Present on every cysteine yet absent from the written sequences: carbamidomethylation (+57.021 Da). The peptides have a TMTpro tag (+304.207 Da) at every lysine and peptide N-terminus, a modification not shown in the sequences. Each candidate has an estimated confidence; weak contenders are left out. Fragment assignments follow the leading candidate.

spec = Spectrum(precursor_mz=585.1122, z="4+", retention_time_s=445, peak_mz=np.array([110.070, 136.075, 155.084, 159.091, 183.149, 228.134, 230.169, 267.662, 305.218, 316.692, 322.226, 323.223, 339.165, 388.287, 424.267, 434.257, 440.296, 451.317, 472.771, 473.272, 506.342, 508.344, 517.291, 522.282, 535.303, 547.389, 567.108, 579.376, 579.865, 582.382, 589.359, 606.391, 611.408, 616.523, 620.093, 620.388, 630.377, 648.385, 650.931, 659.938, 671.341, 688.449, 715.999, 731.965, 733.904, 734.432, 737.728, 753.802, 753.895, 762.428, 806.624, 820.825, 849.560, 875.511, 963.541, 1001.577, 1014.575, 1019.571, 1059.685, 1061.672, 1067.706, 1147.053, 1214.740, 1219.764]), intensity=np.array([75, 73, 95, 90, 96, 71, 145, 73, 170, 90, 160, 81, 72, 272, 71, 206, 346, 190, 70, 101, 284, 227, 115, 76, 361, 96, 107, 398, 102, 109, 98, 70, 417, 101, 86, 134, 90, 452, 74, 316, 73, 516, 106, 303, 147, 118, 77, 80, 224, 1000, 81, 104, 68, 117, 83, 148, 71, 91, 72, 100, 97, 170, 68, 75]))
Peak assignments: 451.317 y1; 508.344 y2; 579.376 y3; 506.342 y4^2+; 611.408 y6^2+; 659.938 y7^2+; 440.296 y7^3+; 688.449 y8^2+; 731.965 y9^2+; 434.257 b1; 535.303 b2; 648.385 b3; 762.428 b4; 875.511 b5; 1019.571 b7; 517.291 b2-H2O; 630.377 b3-H2O; 620.388 a3; 734.432 a4; 228.134 int(LN); 339.165 int(SGPP)
Top hit: ETLNISGPPLKAGK
ID confidence: 99%
PTMs: only the fixed ones | Chemical formula: C87[13C]21H184N20[15N]6O29 | Calculated mass: 2336.4249 Da | Cleavages seen: 12 of 13 | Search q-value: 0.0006 | Measured neutral mass: 2336.420 Da

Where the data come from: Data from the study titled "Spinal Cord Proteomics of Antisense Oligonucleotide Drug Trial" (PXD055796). The material is from Homo sapiens. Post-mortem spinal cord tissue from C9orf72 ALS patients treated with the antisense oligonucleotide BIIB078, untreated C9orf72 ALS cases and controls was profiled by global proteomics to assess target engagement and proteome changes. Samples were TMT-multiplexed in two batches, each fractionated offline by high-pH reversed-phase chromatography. Sample conditions: run type: fraction series; material: spinal cord tissue; extract: high-pH reversed-phase peptide fraction; fraction: 25. The digesting enzyme was trypsin. Instrument: Orbitrap Astral; fragmentation: HCD.